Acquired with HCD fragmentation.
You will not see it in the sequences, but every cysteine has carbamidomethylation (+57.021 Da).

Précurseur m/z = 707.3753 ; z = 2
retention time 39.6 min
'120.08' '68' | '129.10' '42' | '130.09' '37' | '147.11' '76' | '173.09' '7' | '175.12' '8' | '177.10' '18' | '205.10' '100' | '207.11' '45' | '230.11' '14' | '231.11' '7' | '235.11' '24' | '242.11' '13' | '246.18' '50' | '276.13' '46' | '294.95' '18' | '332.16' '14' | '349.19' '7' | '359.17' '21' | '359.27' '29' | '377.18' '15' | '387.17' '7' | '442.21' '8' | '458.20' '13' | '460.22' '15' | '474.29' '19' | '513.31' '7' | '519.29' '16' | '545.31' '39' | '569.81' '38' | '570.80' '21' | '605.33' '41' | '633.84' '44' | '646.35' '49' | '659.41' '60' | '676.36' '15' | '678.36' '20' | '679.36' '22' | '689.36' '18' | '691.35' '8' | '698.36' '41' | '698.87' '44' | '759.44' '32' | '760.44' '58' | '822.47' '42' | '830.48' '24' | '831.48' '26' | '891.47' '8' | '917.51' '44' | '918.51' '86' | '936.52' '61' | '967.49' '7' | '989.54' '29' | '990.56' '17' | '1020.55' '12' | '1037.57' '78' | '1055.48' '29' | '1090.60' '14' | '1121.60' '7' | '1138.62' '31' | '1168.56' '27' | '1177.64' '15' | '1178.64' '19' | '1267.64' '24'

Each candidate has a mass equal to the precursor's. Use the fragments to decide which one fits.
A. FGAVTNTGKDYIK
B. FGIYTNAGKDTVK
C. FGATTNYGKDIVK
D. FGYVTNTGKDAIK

(C)
Match counts for b and y ions: 9 for A, 7 for B, 19 for C and 5 for D.

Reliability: 99%
Fragment annotation: 147.11 y1 +K, 246.18 y2 +V, 359.27 y3 +I, 474.29 y4 +D, 659.41 y6 +GK, 822.47 y7 +Y, 936.52 y8 +N, 1037.57 y9 +T, 519.29 y9 2+, 1138.62 y10 +T, 569.81 y10 2+, 605.33 y11 2+ +A, 633.84 y12 2+ +G, 205.10 b2 +FG, 276.13 b3 +A, 377.18 b4 +T, 1055.48 b10, 1168.56 b11 +I, 1267.64 b12 +V, 129.10 y1-H2O, 130.09 y1-NH3, 918.51 y8-H2O, 1020.55 y9-NH3, 1121.60 y10-NH3, 359.17 b4-H2O, 460.22 b5-H2O, 177.10 a2, 349.19 a4, 698.36 precursor-H2O 2+, 173.09 int AT, 230.11 int GAT, 120.08 immonium F, 698.87 precursor-H2O 2+ isotope